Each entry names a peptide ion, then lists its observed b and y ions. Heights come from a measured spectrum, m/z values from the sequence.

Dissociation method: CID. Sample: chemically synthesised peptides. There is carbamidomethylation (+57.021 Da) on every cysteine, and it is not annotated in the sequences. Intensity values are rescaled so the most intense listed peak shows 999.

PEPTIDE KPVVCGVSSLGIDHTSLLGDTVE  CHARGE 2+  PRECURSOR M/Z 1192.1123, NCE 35
424.292 <57> [b4]
520.225 <23> [y5]
584.323 <92> [b5]
599.337 <23> [b12++]
633.309 <92> [y6]
641.344 <34> [b6]
650.325 <34> [y12++]
656.850 <11> [b13++]
725.380 <34> [b14++]
735.378 <23> [y14++]
740.412 <149> [b7]
746.393 <69> [y7]
775.903 <69> [b15++]
778.894 <11> [y15++]
819.419 <69> [b16++]
822.410 <11> [y16++]
827.444 <92> [b8]
833.425 <115> [y8]
875.961 <207> [b17++]
900.455 <23> [y18++]
914.476 <161> [b9]
932.503 <689> [b18++]
934.473 <57> [y9]
961.014 <184> [b19++]
980.470 <23> [y19++]
1018.528 <999> [b20++]
1027.560 <344> [b10]
1030.004 <46> [y20++]
1069.052 <482> [b21++]
1071.532 <333> [y10]
1079.538 <34> [y21++]
1084.582 <92> [b11]
1118.586 <976> [b22++]
1128.065 <241> [y22++]
1197.666 <80> [b12]
1299.643 <46> [y12]
1312.693 <356> [b13]
1356.664 <276> [y13]
1449.752 <184> [b14]
1469.748 <80> [y14]
1550.800 <138> [b15]
1556.780 <92> [y15]
1637.832 <80> [b16]
1643.812 <161> [y16]
1742.881 <23> [y17]
1750.916 <161> [b17]
1799.902 <92> [y18]
1864.000 <57> [b18]
1959.933 <69> [y19]

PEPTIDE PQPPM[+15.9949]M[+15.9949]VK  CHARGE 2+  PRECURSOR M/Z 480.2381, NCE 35
226.119 <390> [b2]
367.682 <70> [y6++]
637.305 <20> [y5]
734.358 <999> [y6]

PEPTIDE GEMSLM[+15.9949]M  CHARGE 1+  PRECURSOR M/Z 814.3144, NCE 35
297.094 <370> [y2]
318.112 <50> [b3]
405.144 <20> [b4]
410.178 <220> [y3]
497.210 <190> [y4]
518.228 <390> [b5]
628.250 <440> [y5]
665.263 <999> [b6]

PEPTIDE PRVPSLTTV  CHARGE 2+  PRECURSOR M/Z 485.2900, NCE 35
219.134 <450> [y2]
225.645 <100> [b4++]
254.161 <75> [b2]
320.182 <125> [y3]
325.703 <100> [b6++]
353.230 <200> [b3]
376.227 <175> [b7++]
426.751 <999> [b8++]
436.764 <200> [y8++]
450.282 <50> [b4]
537.314 <50> [b5]
617.350 <175> [y6]
650.398 <475> [b6]
716.419 <50> [y7]
751.446 <749> [b7]
852.494 <225> [b8]

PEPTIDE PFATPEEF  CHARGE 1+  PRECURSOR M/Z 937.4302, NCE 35
295.129 <30> [y2]
316.166 <40> [b3]
417.213 <170> [b4]
424.171 <20> [y3]
514.266 <20> [b5]
521.224 <999> [y4]
622.272 <230> [y5]
643.309 <70> [b6]
693.309 <20> [y6]
772.351 <310> [b7]
840.377 <20> [y7]

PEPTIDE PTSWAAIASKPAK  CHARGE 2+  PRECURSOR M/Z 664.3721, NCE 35
199.108 <28> [b2]
218.150 <42> [y2]
286.140 <155> [b3]
315.203 <464> [y3]
357.729 <56> [y7++]
428.766 <42> [y9++]
443.298 <211> [y4]
472.219 <141> [b4]
507.274 <98> [b10++]
521.806 <70> [y10++]
530.330 <408> [y5]
543.256 <225> [b5]
555.801 <42> [b11++]
565.322 <816> [y11++]
591.319 <14> [b12++]
601.367 <999> [y6]
614.293 <394> [b6]
615.846 <408> [y12++]
714.451 <676> [y7]
727.377 <310> [b7]
785.488 <957> [y8]
798.414 <197> [b8]
856.525 <788> [y9]
885.446 <127> [b9]
1013.541 <239> [b10]
1042.604 <310> [y10]
1110.594 <14> [b11]
1129.636 <394> [y11]
1181.631 <113> [b12]
1230.684 <70> [y12]